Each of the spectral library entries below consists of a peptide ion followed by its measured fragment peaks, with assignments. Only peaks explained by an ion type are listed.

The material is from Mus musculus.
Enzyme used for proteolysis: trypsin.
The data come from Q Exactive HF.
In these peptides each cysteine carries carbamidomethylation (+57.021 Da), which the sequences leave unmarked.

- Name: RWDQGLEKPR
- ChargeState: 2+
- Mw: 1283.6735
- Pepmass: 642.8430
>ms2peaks
101.071 (5) = imm(Q)
112.087 (7) = imm(R-17)
157.108 (15) = y1-18
175.119 (17) = y1
255.144 (4) = y2-17
272.171 (6) = y2
400.266 (27) = y3
458.214 (41) = b3
633.838 (12) = p-18^2
634.330 (100) = p-17^2
699.418 (4) = y6
810.451 (4) = y7-17
827.470 (32) = y7
885.425 (23) = b7
1013.511 (13) = b8
1128.578 (15) = y9
END
How sure: high

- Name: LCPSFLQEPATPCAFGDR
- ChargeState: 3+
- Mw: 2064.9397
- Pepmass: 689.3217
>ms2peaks
101.071 (12) = imm(Q)
102.055 (15) = imm(E)
120.081 (25) = imm(F)
133.043 (8) = imm(C(cam))
141.103 (13) = internal-PA-28
167.082 (6) = internal-PS-18
169.097 (31) = internal-PA
175.119 (28) = y1
185.092 (8) = internal-PS
242.149 (15) = internal-LQ
246.127 (14) = a2
252.135 (7) = internal-PAT-18
258.089 (7) = internal-CP
258.109 (11) = internal-QE
270.144 (23) = internal-PAT
274.121 (34) = b2
314.150 (20) = internal-PSF-18
329.127 (6) = internal-PCA
332.161 (21) = internal-PSF
347.167 (10) = y3
411.681 (49) = y7^2
445.244 (13) = internal-PSFL
462.205 (11) = y8^2
494.236 (13) = y4
537.247 (8) = y10-18^2
546.250 (9) = y10^2
565.275 (21) = y5
587.266 (9) = b5-18
605.277 (22) = b5
702.347 (20) = internal-PSFLQE
718.362 (12) = b6
725.301 (15) = y6
822.353 (100) = y7
923.403 (19) = y8
975.457 (7) = b8
994.430 (9) = y9
1073.493 (12) = y10-18
1091.493 (60) = y10
1220.531 (7) = y11
END
How sure: high